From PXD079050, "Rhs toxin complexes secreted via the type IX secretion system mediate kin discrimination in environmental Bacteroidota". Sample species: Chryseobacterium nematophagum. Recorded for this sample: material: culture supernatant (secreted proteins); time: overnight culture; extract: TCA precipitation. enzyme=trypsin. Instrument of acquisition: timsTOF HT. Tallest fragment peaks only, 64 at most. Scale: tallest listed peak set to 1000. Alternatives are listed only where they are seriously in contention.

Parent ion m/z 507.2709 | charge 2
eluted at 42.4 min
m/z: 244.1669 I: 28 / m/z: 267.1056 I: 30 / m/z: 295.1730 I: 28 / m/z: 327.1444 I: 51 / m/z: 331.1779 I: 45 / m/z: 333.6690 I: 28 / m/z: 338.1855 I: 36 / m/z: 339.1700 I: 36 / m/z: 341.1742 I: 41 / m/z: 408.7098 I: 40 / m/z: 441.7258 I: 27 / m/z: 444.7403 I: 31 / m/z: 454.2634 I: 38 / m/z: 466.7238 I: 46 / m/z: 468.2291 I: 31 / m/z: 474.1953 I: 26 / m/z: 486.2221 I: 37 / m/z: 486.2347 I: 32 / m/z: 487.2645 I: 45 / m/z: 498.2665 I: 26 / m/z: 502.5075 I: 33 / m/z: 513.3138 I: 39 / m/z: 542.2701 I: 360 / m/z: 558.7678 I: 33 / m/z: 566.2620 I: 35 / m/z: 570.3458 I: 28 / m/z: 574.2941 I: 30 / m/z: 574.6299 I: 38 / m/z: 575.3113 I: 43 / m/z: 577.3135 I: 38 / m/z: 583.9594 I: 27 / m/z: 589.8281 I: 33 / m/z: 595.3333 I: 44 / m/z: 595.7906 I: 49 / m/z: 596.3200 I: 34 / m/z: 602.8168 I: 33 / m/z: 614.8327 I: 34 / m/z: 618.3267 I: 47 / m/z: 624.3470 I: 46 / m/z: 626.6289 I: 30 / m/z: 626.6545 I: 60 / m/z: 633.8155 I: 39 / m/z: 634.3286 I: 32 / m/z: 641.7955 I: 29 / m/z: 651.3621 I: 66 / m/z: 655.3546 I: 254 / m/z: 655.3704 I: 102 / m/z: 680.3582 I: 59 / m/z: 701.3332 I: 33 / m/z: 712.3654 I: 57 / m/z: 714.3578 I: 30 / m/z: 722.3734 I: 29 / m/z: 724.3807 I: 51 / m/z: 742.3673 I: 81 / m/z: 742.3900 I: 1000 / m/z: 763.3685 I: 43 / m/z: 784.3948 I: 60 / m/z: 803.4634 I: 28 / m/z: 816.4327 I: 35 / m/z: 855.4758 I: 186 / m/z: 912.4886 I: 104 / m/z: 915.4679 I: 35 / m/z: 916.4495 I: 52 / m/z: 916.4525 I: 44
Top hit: TGLSLGYRF (prob. 90%)
PTMs: none
Formula: C47H72N12O13
Explained intensity: 49%
Backbone bonds with an ion: 5 of 8
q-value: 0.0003
Taxon: Chryseobacterium nematophagum
Precursor neutral mass: 1012.527 Da
Stretches of unproven order: G6-F9
Annotated peaks: 244.1669 a3; 454.2634 b5-H2O; 468.2291 y3-NH3; 498.2665 parent-H2O²⁺; 542.2701 y4; 655.3546 y5; 724.3807 y6-H2O; 742.3900 y6; 855.4758 y7; 912.4886 y8